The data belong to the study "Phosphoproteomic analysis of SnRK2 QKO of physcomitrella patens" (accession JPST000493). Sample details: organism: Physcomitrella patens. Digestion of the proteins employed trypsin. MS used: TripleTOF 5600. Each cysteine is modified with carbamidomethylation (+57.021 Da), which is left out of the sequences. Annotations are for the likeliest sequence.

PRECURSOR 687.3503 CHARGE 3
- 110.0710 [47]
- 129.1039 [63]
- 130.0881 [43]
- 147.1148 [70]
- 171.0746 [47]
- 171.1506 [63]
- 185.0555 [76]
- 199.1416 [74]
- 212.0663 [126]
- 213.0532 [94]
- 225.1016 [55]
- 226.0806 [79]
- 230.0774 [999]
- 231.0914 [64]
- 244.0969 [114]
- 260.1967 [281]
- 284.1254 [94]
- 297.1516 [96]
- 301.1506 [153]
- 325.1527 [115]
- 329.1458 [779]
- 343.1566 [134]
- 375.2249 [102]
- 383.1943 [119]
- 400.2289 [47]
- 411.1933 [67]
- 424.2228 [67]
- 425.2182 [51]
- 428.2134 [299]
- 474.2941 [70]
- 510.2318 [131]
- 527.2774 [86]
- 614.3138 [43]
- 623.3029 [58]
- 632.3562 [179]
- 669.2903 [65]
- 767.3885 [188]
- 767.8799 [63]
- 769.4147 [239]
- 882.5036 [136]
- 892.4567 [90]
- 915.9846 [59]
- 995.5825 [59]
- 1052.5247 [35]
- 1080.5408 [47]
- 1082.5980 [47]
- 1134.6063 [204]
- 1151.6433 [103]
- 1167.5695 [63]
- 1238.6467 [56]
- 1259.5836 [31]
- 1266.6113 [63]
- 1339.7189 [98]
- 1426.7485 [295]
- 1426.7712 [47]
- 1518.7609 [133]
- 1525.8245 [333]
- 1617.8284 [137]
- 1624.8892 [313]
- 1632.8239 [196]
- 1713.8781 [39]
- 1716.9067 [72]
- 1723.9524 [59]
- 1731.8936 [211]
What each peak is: no ion series assigned
Possible identities: no confident match
Observed mass: 2059.029 Da